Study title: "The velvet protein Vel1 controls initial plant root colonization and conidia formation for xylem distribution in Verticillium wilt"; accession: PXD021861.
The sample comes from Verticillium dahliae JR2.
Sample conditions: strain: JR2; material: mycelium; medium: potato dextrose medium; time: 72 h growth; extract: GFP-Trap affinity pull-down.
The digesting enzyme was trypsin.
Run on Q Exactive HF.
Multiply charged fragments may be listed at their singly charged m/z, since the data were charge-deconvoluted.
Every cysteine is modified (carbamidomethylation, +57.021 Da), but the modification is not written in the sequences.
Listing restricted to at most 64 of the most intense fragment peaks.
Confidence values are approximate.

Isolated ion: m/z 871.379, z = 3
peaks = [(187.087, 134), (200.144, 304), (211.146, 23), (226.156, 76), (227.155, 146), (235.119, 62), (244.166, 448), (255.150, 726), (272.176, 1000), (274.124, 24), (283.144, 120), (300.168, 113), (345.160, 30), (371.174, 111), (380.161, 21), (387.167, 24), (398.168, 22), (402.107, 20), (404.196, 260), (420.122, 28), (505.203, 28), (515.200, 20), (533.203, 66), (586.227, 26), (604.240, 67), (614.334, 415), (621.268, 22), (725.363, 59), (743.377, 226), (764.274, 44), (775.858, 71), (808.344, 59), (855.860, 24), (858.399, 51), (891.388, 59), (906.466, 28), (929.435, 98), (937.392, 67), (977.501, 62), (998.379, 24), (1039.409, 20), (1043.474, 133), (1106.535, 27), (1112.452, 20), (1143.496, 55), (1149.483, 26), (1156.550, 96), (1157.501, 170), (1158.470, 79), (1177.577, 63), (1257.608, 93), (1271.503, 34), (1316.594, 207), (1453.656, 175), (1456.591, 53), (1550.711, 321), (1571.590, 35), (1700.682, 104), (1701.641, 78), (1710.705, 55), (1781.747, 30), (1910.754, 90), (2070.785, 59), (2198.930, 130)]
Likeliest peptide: WLNGSCLACPHCLNADEPLCPK
Est. probability: 0.90
Mods: only the fixed ones
Intensity explained: 58%
Backbone bonds with an ion: 15 of 21
Protein match: alcohol dehydrogenase (BJF96_g4110, A0A2J8CIU0)
Position in protein: 95-116
Taxon: Verticillium dahliae
Stretches of unproven order: W1-L2, G4-L7, P18-L19, P21-K22
Peak labels: 244.166 (y2), 404.196 (y3), 614.334 (y5), 743.377 (y6), 858.399 (y7), 929.435 (y8), 1043.474 (y9), 1156.550 (y10), 1316.594 (y11), 1453.656 (y12), 1550.711 (y13), 775.858 (y13^2), 855.860 (y14^2), 1781.747 (y15), 891.388 (y15^2), 2198.930 (y19), 300.168 (b2), 1456.591 (b12), 226.156 (y2-H2O), 387.167 (y3-NH3), 725.363 (y6-H2O), 272.176 (a2), 235.119 (internal PH), 274.124 (internal CL), 345.160 (internal CLA), 371.174 (internal PLC)